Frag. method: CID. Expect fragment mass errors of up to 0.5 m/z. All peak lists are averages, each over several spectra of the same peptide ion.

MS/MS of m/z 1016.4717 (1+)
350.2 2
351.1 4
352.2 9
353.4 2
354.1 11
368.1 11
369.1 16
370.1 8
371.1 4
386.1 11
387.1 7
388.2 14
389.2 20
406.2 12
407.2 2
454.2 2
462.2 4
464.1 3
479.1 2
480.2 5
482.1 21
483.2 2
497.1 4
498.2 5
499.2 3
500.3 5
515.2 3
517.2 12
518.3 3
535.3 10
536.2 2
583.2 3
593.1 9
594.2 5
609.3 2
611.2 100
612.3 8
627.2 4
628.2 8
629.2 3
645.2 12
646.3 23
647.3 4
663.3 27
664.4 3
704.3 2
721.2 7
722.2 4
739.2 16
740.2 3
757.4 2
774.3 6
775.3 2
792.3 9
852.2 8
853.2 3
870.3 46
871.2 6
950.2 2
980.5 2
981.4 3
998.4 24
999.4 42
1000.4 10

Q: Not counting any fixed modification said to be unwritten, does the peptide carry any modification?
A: Yes, the peptide carries cyclisation to pyroglutamate on Q1.

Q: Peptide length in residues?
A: 8 residues in total.

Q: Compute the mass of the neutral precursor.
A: It is 1015.464 Da, since (m/z − 1.00728) × 1 gives that value.

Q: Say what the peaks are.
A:
406.2,y3 +QMK
535.3,y4 +E
663.3,y5 +Q
792.3,y6 +E
354.1,b3 +Q(-17.03)LE
482.1,b4 +Q
611.2,b5 +E
739.2,b6 +Q
870.3,b7 +M
388.2,y3-H2O
517.2,y4-H2O
645.2,y5-H2O
593.1,b5-H2O
852.2,b7-H2O
998.4,precursor-H2O
999.4,precursor-NH3
407.2,y3 iso1
483.2,b4 iso1
518.3,y4-H2O iso1
536.2,y4 iso1
612.3,b5 iso1
664.4,y5 iso1
740.2,b6 iso1
853.2,b7-H2O iso1
871.2,b7 iso1

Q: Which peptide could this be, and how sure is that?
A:
  Q(-17.03)LEQEQMK (0.99)

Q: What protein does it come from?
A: Large ribosomal subunit protein bL19 (rplS, P0A7K6), residues 7 to 14.

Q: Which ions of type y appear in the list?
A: y3, y4, y5 and y6.